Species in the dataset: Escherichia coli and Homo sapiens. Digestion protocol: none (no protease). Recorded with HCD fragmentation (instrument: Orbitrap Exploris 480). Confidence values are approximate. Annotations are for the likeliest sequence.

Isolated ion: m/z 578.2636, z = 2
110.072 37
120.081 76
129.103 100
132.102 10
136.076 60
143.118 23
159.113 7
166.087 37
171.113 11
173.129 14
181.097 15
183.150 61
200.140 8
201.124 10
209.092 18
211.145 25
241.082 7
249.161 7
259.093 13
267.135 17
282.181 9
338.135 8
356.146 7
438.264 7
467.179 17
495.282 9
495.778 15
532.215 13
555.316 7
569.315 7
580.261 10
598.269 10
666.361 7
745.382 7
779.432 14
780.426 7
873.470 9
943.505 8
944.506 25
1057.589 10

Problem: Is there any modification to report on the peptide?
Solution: None to report.

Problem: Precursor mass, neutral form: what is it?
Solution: Computed: 1154.513 Da. Method: (m/z − 1.00728) × 2.

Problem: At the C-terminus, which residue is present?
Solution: Phenylalanine, i.e. F.

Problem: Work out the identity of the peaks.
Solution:
y1: 166.09
y2: 267.14
b3: 356.15
b5: 598.27
b2-H2O: 209.09
b3-H2O: 338.14
b4-H2O: 467.18
b5-H2O: 580.26
F immonium: 120.08
Y immonium: 136.08

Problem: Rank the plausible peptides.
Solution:
#1 EPEELYQTF [confident]

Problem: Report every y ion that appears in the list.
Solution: y1 and y2.

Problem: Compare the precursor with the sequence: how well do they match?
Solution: Theory gives m/z 578.2639; the error is then -0.5 ppm.

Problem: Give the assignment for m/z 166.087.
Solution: The peak at m/z 166.087 is assigned to y1, which represents the last residue (F), charge 1+.